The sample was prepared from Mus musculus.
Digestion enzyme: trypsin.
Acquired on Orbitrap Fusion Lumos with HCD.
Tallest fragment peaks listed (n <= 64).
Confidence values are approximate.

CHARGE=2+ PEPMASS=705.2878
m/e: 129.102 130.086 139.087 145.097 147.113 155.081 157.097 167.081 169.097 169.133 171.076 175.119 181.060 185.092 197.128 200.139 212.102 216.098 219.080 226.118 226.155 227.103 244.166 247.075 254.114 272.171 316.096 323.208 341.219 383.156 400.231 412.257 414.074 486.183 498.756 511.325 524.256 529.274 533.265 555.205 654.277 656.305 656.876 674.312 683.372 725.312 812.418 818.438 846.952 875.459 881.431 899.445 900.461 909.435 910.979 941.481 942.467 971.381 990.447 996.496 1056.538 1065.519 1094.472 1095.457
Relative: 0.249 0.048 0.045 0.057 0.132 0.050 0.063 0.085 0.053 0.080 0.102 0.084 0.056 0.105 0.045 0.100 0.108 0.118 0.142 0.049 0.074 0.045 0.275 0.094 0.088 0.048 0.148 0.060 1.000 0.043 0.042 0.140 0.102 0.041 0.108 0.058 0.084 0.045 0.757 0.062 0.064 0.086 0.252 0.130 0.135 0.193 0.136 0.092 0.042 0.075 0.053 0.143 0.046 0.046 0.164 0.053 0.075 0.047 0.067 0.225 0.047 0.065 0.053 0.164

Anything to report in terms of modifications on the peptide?
Affirmative: phosphorylation on S3.

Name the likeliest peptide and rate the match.
1) DMS(+79.97)PSEGDVAPPK 99%

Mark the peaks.
y1-H2O+ = 129.102; y1-NH3+ = 130.086; y1+ = 147.113; internal PS-CO = 157.097; internal PS-H2O = 167.081; internal AP = 169.097; internal PS = 185.092; a2+ = 219.080; y2-H2O+ = 226.155; y2+ = 244.166; b2+ = 247.075; b3-H3PO4+ = 316.096; y3-H2O+ = 323.208; y3+ = 341.219; y4+ = 412.257; b3+ = 414.074; internal PSEGD = 486.183; y10++ = 498.756; y5+ = 511.325; y11-H3PO4++ = 533.265; p-H3PO4++ = 656.305; y7+ = 683.372; y8+ = 812.418; y9-H2O+ = 881.431; y9+ = 899.445; b10-H3PO4+ = 971.381; y10+ = 996.496; y11-H3PO4+ = 1065.519

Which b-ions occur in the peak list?
b2 and b3.

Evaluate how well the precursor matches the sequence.
Error in ppm: +2.0 (calculated m/z 705.2864).

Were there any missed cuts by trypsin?
Zero missed sites.